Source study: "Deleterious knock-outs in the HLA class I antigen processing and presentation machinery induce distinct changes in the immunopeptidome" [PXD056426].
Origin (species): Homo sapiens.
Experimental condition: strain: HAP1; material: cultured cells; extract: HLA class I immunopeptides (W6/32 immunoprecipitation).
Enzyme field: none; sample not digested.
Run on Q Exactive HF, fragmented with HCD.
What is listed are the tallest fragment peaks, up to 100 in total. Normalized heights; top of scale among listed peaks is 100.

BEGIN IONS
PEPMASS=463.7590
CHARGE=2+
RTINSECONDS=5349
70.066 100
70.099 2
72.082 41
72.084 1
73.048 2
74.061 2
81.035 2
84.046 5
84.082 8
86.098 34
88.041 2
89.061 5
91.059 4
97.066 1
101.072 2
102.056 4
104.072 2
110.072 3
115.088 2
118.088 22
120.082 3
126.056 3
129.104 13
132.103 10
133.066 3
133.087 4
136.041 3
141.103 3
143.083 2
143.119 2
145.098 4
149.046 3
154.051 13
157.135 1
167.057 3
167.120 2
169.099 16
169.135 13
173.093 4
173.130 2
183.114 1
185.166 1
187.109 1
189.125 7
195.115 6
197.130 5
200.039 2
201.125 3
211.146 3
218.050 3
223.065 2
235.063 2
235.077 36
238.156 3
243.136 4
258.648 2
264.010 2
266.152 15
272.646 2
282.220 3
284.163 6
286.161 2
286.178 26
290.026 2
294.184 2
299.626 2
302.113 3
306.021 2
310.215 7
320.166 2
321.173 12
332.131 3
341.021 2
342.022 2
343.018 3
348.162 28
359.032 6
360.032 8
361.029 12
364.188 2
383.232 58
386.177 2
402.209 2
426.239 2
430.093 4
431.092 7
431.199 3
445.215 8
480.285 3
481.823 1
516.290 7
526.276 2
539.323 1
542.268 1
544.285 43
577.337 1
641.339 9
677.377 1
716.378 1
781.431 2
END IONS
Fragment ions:
70.07	immonium P
72.08	immonium V
86.10	immonium L/I
118.09	y1
141.10	internal PA-CO
167.12	internal PP-CO
169.10	internal PA
169.14	internal PV-CO
189.13	y2
195.12	internal PP
197.13	internal PV
211.15	internal LP
235.08	b2
266.15	internal PPA
284.16	b3-CH4SO
286.18	y3
294.18	internal PVP
310.22	internal LPV
320.17	a3
348.16	b3
383.23	y4
445.22	b4
480.29	b5-CH4SO
516.29	a5
526.28	b5-H2O
544.29	b5
577.34	b6-CH4SO
641.34	b6
Plausible peptides:
1. SM[Oxidation]LPVPPAV - 99%
Formula: C42H71N9O12S; Monoisotopic mass: 925.4943 Da; Cleavages seen: 7 of 8; Neutral mass: 925.503 Da; Order taken from the database: S1-M2